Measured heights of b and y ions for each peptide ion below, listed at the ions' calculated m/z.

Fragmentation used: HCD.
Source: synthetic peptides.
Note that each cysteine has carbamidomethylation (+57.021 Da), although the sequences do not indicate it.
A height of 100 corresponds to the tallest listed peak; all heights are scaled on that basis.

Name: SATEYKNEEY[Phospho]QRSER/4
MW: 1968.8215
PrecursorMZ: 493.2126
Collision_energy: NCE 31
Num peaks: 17
159.076 19 b2
175.119 7 y1
338.180 1 y5²⁺
391.194 1 y3
459.695 8 y6²⁺
473.540 14 y10³⁺
524.216 11 y7²⁺
527.895 41 y11³⁺
570.909 9 y12³⁺
588.738 12 y8²⁺
599.244 5 b14³⁺
604.591 100 y13³⁺
628.270 16 y14³⁺
645.759 63 y9²⁺
709.807 24 y10²⁺
791.338 39 y11²⁺
855.860 4 y12²⁺

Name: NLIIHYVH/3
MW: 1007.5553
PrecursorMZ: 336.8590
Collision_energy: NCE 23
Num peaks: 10
156.077 60 y1
228.134 74 b2
255.145 24 y2
278.137 51 y4²⁺
334.679 51 y5²⁺
341.218 20 b3
391.221 68 y6²⁺
418.208 37 y3
555.267 100 y4
668.352 73 y5

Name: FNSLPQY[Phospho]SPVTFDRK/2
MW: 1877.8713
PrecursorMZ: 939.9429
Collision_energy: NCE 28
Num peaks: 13
262.119 13 b2
303.214 8 y2
349.151 27 b3
462.235 2 b4
565.309 2 y4
666.357 13 y5
709.329 100 y11²⁺
765.871 7 y12²⁺
809.387 6 y13²⁺
862.478 13 y7
949.510 10 y8
1192.540 9 y9
1417.651 62 y11